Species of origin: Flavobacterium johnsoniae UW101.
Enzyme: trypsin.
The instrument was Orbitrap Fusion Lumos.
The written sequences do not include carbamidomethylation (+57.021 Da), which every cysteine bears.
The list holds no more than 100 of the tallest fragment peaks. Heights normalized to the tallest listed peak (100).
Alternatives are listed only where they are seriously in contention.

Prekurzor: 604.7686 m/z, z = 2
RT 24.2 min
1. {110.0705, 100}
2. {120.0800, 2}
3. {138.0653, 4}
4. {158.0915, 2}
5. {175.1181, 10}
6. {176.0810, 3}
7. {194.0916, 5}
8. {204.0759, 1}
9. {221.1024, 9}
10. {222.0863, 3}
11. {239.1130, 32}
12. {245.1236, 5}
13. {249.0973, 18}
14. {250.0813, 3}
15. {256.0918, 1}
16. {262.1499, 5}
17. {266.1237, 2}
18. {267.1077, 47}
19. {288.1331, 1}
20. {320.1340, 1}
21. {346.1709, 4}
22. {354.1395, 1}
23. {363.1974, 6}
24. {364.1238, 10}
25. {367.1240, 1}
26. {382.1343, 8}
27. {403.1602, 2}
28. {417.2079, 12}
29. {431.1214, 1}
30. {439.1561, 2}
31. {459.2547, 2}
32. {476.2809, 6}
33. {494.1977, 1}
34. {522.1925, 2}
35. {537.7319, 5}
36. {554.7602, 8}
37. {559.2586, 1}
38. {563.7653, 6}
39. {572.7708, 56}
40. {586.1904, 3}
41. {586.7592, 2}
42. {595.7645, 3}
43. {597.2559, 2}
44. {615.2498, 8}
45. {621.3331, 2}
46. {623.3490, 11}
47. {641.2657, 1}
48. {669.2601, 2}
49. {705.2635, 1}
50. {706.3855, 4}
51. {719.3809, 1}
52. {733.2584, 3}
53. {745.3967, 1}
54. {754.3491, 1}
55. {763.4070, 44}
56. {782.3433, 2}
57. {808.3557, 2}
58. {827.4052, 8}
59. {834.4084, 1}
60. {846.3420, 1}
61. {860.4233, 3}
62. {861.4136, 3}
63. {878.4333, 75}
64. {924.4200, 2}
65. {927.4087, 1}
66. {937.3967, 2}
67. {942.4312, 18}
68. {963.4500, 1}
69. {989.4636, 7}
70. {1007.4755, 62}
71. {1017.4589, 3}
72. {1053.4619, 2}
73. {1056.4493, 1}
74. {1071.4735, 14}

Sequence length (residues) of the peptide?
Peptide length = 10 residues.

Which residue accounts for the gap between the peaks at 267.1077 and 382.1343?
Gap of 115.0266 observed, consistent with residue mass 115.0269 for aspartate (D).

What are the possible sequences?
1. HEDGM[+15.9949]FLTSR, 99%

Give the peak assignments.
  175.12 y1
  262.15 y2
  363.20 y3
  476.28 y4
  623.35 y5
  827.41 y7
  942.43 y8
  1071.47 y9
  267.11 b2
  382.13 b3
  439.16 b4
  586.19 b5
  733.26 b6
  846.34 b7
  158.09 y1-NH3
  245.12 y2-NH3
  346.17 y3-NH3
  459.25 y4-NH3
  706.39 y6-CH4SO
  763.41 y7-CH4SO
  878.43 y8-CH4SO
  924.42 y8-H2O
  1007.48 y9-CH4SO
  1053.46 y9-H2O
  249.10 b2-H2O
  364.12 b3-H2O
  522.19 b5-CH4SO
  669.26 b6-CH4SO
  782.34 b7-CH4SO
  239.11 a2
  354.14 a3
  705.26 a6
  572.77 precursor-CH4SO^2
  595.76 precursor-H2O^2
  110.07 H immonium
  120.08 F immonium

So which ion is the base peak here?
The signal at m/z 110.0705 corresponds to H immonium, namely the immonium ion of histidine.

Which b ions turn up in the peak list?
b2, b3, b4, b5, b6 and b7.

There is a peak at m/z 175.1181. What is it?
m/z 175.1181, ion y1, the last residue (R), charge 1+.

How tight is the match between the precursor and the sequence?
The error is -5.4 ppm, given a calculated m/z of 604.7719.